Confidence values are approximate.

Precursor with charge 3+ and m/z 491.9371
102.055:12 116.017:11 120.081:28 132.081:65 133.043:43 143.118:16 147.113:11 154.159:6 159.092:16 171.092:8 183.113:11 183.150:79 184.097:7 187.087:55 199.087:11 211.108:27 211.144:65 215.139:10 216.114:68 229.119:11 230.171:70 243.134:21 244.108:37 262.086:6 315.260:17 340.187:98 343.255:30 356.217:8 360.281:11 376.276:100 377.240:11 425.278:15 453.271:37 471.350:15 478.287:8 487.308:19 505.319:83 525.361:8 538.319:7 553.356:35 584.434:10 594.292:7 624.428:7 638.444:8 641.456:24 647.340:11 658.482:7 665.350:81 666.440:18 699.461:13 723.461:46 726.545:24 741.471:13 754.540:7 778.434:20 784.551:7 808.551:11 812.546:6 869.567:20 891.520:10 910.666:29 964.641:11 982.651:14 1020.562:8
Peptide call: GWPLELLC[Carbamidomethyl]EK[TMT6plex], favoured, 70%; else GWPLELIC[Carbamidomethyl]EK[TMT6plex], outside chance, 30%
Leucine and isoleucine cannot be told apart here.
Fragment ions for the leading candidate: 102.055 [imm. E], 133.043 [imm. C(cam)], 159.092 [imm. W], 216.114 [a2], 230.171 [cleaved tag], 244.108 [b2], 340.187 [PLE internal], 356.217 [LEL internal], 376.276 [y1], 453.271 [PLEL internal], 487.308 [y2-H2O], 505.319 [y2], 647.340 [y3-H2O], 665.350 [y3], 778.434 [y4], 891.520 [y5], 1020.562 [y6]

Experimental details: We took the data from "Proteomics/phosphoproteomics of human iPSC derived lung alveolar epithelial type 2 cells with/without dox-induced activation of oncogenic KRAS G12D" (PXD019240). The biological material was derived from Homo sapiens. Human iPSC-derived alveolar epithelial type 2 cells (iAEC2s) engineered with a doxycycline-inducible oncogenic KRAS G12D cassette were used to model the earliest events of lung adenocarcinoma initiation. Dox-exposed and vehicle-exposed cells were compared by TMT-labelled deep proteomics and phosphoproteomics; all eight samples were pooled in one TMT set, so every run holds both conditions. The sample: strain: iPSC line with NKX2-1 GFP and SFTPC tdTomato reporters; material: iPSC-derived alveolar epithelial type 2 cells; genotype: doxycycline-inducible KRAS G12D in AAVS1; extract: whole proteome; tmt mix: doxycycline vs vehicle. The digesting enzyme was trypsin. Spectra from Q Exactive HF-X. These are deconvoluted peaks, so an ion of higher charge, the precursor included, can appear at its 1+ m/z.